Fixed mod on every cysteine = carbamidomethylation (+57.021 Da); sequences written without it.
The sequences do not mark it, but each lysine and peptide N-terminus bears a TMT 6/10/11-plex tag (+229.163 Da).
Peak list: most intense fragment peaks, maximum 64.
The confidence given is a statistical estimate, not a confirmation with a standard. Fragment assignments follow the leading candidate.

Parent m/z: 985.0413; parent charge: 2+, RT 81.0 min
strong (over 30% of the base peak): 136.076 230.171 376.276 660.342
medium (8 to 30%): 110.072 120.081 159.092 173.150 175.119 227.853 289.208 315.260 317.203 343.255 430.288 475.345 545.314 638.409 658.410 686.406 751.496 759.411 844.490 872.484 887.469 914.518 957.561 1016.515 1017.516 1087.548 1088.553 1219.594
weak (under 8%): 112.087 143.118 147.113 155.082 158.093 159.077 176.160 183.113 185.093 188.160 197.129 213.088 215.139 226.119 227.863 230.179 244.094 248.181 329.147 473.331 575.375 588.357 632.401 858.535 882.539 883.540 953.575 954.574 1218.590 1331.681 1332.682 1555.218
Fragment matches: 376.276 -> y1; 475.345 -> y2; 638.409 -> y3; 751.496 -> y4; 882.539 -> y5; 953.575 -> y6; 317.203 -> b1; 430.288 -> b2; 545.314 -> b3; 660.342 -> b4; 759.411 -> b5; 887.469 -> b6; 1016.515 -> b7; 1087.548 -> b8; 1218.590 -> b9; 1331.681 -> b10; 289.208 -> a1; 329.147 -> internal QEA; 136.076 -> immonium Y; 230.171 -> whole tag; 954.574 -> y6 M+1; 1017.516 -> b7 M+1; 1332.682 -> b10 M+1
Possible sequences:
1. SLDDVQEAMLYVK, probability 99%
Error: +1.9 ppm; Protein match: RE37995p (mIF2, Q8MS23); Protein's organism: Drosophila melanogaster; Observed mass: 1968.068 Da

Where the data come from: Sample from Drosophila melanogaster. The sample: extract: iPOND streptavidin pull-down of EdU-labelled nascent chromatin; multiplexed conditions: EdU pulse and thymidine chase replicates. Cleavage enzyme: trypsin. Fragmentation was carried out by HCD.